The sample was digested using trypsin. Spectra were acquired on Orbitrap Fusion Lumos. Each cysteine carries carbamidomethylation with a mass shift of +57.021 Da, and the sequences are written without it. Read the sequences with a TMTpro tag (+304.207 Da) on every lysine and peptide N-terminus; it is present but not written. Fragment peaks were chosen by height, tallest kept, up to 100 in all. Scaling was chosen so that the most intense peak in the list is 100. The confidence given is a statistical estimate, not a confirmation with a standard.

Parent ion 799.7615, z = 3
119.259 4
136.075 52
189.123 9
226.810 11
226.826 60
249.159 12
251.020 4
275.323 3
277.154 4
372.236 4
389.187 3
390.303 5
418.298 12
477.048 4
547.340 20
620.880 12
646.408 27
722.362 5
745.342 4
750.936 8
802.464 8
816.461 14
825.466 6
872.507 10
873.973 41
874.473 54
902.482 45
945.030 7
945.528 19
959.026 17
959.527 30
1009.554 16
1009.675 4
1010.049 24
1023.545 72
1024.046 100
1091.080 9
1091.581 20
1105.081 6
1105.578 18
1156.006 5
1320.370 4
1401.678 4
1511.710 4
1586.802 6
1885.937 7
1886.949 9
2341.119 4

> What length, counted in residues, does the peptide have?
The peptide is 18 residues long.

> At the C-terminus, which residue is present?
G = glycine.

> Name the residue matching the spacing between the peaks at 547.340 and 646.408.
A difference of 99.068 is observed; it matches valine (V), residue mass 99.068.

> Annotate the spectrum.
189.123	y2 +IG
418.298	b1 +I
547.340	b2 +E
646.408	b3 +V
872.507	b5 +PE
620.880	b8++ +VLR
750.936	b10++ +PY
816.461	b11++ +M
873.973	b12++ +N(deam)
902.482	b13++ +G
959.026	b14++ +L
1023.545	b15++ +E
1105.081	b16++ +Y
390.303	a1
249.159	int. YI-CO
277.154	int. YI
136.075	immonium Y
874.473	b12++ isotope
959.527	b14++ isotope
1024.046	b15++ isotope

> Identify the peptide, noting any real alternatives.
IEVPEVLRPYMN(deam)GLEYIG
ID confidence: 99%

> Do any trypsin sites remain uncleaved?
None were missed.

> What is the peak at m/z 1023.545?
Peak at m/z 1023.545, assigned b15++: the first 15 residues (IEVPEVLRPYMNGLE), charge 2+.